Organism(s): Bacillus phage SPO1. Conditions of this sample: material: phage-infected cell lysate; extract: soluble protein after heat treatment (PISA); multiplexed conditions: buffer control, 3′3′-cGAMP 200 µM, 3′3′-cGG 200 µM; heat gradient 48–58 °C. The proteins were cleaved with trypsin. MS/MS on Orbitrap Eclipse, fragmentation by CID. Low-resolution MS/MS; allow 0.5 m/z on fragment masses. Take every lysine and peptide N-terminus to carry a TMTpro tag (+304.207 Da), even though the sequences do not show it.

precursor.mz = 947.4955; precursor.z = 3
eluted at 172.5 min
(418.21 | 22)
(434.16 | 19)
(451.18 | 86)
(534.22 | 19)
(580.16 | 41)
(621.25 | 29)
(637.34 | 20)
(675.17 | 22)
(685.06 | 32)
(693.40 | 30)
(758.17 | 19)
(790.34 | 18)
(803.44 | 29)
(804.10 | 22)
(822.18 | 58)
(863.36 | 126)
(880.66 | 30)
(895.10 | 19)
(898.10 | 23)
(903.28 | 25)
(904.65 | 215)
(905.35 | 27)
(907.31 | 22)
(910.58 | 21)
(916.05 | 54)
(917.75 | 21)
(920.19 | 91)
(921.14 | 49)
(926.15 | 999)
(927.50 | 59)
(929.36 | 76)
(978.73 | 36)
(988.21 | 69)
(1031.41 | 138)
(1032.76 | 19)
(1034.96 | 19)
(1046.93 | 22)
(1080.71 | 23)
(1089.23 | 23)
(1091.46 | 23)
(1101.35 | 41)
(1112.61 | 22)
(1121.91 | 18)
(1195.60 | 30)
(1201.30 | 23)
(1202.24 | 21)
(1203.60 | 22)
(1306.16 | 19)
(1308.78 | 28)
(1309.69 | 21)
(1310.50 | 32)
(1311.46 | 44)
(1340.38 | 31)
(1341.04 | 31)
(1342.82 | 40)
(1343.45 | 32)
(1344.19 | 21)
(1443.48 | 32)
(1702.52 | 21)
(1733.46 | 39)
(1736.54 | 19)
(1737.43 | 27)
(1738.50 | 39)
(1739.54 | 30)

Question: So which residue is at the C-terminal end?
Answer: Lysine [K].

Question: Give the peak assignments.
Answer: 451.18 is y1 | 988.21 is b6 | 822.18 is y4 | 1101.35 is b7 | 580.16 is y2-H2O | 685.06 is y3 | 903.28 is y5-H2O

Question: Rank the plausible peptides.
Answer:
- EIEQALLNEEIDM(ox)AVHSM(ox)K	98%

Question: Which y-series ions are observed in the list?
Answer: y1, y3 and y4.